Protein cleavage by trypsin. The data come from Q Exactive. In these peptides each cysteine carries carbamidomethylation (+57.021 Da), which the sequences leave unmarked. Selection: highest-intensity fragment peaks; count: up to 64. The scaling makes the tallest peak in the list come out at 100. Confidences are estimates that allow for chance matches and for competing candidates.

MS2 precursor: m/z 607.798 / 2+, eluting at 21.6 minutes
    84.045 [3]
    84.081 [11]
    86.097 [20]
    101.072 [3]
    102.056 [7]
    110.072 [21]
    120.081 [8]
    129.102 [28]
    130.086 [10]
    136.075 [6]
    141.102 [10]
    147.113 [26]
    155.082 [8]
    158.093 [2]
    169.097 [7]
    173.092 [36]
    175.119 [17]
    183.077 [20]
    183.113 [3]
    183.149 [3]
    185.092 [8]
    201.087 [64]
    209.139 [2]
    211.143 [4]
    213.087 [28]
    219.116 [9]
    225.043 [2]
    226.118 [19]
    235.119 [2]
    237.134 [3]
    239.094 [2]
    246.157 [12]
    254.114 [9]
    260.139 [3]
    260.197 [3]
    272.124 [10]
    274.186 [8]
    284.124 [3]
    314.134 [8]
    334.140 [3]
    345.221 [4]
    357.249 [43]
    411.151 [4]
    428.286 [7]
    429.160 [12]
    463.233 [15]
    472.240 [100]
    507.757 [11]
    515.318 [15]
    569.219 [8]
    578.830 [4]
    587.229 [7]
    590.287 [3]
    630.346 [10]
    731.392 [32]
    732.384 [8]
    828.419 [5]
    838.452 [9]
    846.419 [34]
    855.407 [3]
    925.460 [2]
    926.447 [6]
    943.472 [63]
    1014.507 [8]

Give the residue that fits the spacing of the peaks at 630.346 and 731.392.
Observed 101.046, residue mass 101.048, matched to threonine (T).

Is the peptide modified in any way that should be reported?
Negative.

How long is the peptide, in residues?
Number of residues: 12.

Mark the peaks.
147.113 y(1) +K; 260.197 y(2) +L; 357.249 y(3) +P; 428.286 y(4) +A; 515.318 y(5) +S; 630.346 y(6) +D; 731.392 y(7) +T; 846.419 y(8) +D; 943.472 y(9) +P; 472.240 y(9)++; 1014.507 y(10) +A; 507.757 y(10)++; 201.087 b(2) +EA; 272.124 b(3) +A; 129.102 y(1)-H2O; 130.086 y(1)-NH3; 925.460 y(9)-H2O; 926.447 y(9)-NH3; 463.233 y(9)-H2O++; 183.077 b(2)-H2O; 254.114 b(3)-H2O; 102.056 a(1); 173.092 a(2); 141.102 internal AP-CO; 169.097 internal AP; 183.149 internal PL-CO; 185.092 internal PD-CO; 211.143 internal PL; 213.087 internal PD; 284.124 internal APD; 314.134 internal PDT; 429.160 internal PDTD; 587.229 internal PDTDSA; 84.045 Imm-E-H2O; 84.081 Imm-K-NH3; 86.097 Imm-L/I

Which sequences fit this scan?
EAAPDTDSAPLK, probability 99%